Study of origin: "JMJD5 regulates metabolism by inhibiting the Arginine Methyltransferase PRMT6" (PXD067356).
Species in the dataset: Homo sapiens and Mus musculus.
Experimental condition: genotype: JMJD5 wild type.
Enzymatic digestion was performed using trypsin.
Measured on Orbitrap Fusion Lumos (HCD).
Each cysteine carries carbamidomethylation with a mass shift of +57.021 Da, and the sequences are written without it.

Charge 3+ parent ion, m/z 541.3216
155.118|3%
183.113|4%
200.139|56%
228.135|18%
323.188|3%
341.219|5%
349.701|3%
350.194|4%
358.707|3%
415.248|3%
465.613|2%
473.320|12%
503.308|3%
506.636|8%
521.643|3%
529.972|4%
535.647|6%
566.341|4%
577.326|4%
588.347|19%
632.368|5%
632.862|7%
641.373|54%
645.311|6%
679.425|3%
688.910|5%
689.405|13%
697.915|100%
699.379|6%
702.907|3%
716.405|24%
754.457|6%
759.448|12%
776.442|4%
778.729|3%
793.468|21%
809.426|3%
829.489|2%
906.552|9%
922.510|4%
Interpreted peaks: 200.139 is a2, 228.135 is b2, 341.219 is b3, 349.701 is y6-H2O²⁺, 350.194 is y6-NH3²⁺, 358.707 is y6²⁺, 415.248 is y7²⁺, 465.613 is y13³⁺, 473.320 is y4, 503.308 is y14³⁺, 535.647 is parent-NH3³⁺, 566.341 is int PRGAAI, 588.347 is y5, 632.368 is y12-H2O²⁺, 632.862 is y12-NH3²⁺, 641.373 is y12²⁺, 688.910 is y13-H2O²⁺, 689.405 is y13-NH3²⁺, 697.915 is y13²⁺, 699.379 is y6-NH3, 716.405 is y6, 754.457 is y14²⁺, 776.442 is b8-NH3, 793.468 is b8, 829.489 is y7, 906.552 is b9
Proposed peptides:
  NILPRGAAIQDGRLK: secure
Formula: C70H124N24O20
Theoretical neutral mass: 1620.9424 Da
Mass error: +0.4 ppm
Share of listed intensity explained: 86%
Backbone bonds with an ion: 7 of 14
Stretches of unproven order: P4-A8, G12-K15